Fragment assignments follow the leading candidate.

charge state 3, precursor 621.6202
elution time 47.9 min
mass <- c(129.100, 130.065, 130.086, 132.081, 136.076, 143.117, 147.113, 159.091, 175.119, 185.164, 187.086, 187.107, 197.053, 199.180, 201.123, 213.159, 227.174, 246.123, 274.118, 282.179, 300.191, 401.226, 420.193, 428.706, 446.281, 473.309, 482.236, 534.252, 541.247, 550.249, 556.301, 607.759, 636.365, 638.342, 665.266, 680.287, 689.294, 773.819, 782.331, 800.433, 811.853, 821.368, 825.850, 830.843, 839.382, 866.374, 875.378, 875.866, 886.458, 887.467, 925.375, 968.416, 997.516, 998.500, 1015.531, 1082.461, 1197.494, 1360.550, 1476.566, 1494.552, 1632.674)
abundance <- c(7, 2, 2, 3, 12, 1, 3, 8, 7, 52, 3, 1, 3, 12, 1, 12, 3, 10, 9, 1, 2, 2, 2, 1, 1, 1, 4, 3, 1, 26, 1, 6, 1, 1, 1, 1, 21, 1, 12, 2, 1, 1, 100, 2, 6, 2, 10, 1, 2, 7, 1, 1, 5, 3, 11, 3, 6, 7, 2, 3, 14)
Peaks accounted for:
175.119 y1
638.342 y5
428.706 y6^2
550.249 y8^2
607.759 y9^2
689.294 y10^2
782.331 y11^2
825.850 y12^2
875.378 y13^2
213.159 b2
300.191 b3
401.226 y3-NH3
839.382 y6-NH3
420.193 y6-NH3^2
968.416 y7-NH3
1082.461 y8-NH3
541.247 y8-H2O^2
1197.494 y9-NH3
1360.550 y10-NH3
680.287 y10-H2O^2
773.819 y11-NH3^2
1632.674 y12-H2O
866.374 y13-H2O^2
282.179 b3-H2O
185.164 a2
187.107 internal VS
246.123 internal SW-CO
274.118 internal SW
136.076 Y immonium
159.091 W immonium
Putative peptide: LVSWYDNEW[Dioxidation]GYSRR
Probability: 90%
Lower-ranked matches: nothing close
Formula: C84H115N23O26
Calculated monoisotopic mass: 1861.8384 Da
Mass error: +0.2 ppm
Share of listed intensity explained: 78%
Cleavages seen: 9 of 13
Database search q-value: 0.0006
Precursor neutral mass: 1861.839 Da

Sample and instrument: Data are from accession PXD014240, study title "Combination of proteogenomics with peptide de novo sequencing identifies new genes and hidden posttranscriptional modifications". Origin (species): Sordaria macrospora. Sample conditions: strain: R19027 (wild type); genotype: wild type; genome: PRJNA391581; material: mycelium; time: 7 days; medium: BMM liquid medium; method: trypsin digestion, pH 8. Digestion protease: trypsin.